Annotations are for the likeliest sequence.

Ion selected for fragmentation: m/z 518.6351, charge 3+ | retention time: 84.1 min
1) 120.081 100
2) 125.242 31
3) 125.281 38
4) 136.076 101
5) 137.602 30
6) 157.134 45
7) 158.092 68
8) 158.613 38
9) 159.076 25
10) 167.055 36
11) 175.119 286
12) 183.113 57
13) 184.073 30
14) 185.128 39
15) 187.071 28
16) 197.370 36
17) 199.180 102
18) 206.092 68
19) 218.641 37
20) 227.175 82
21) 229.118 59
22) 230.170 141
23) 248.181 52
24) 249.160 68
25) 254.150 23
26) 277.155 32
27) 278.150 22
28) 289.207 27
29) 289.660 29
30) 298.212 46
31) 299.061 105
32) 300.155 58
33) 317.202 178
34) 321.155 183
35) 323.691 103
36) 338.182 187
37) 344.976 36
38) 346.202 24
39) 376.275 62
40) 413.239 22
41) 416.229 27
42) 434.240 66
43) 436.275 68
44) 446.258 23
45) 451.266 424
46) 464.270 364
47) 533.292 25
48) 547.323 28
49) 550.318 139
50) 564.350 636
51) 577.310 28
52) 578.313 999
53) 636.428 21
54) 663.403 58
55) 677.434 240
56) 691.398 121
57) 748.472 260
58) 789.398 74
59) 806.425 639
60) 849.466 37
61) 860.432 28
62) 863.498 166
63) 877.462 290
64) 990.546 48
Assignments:
m/z 120.081: imm(F)
m/z 136.076: imm(Y)
m/z 157.134: int(AL-CO)
m/z 158.092: y1-NH3
m/z 159.076: int(DA-CO)
m/z 175.119: y1
m/z 185.128: int(AL)
m/z 187.071: int(DA)
m/z 199.180: int(LL-CO)
m/z 227.175: int(LL)
m/z 229.118: int(LD)
m/z 230.170: tag ion
m/z 249.160: int(LY-CO)
m/z 277.155: int(LY)
m/z 289.207: a1
m/z 298.212: int(ALL)
m/z 300.155: int(LDA)
m/z 317.202: b1
m/z 321.155: y2-NH3
m/z 338.182: y2
m/z 413.239: y10^3
m/z 434.240: y3-NH3
m/z 436.275: a2
m/z 446.258: b2-H2O
m/z 451.266: y3
m/z 464.270: b2
m/z 547.323: y4-NH3
m/z 550.318: a3
m/z 564.350: y4
m/z 578.313: b3
m/z 663.403: a4
m/z 677.434: y5
m/z 691.398: b4
m/z 748.472: y6
m/z 789.398: b5-NH3
m/z 806.425: b5
m/z 849.466: a6
m/z 860.432: b6-NH3
m/z 863.498: y7
m/z 877.462: b6
m/z 990.546: b7
Putative peptide: [TMT6plex]-SFNLDALLLYR [firm, 99%]
Mass error: +1.2 ppm; Explained intensity: 87%; Cleavages seen: 10 of 10; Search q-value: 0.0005; From protein: Ependymin (A0A8C4ZDI5); Protein positions: 51-61; Stretches of unproven order: none

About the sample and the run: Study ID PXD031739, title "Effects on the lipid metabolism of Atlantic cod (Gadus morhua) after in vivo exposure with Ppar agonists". Sample organism: Gadus morhua. Sample details: material: liver. The peptides result from digestion with trypsin. Peptides were fragmented with HCD and the spectra were recorded on Q Exactive.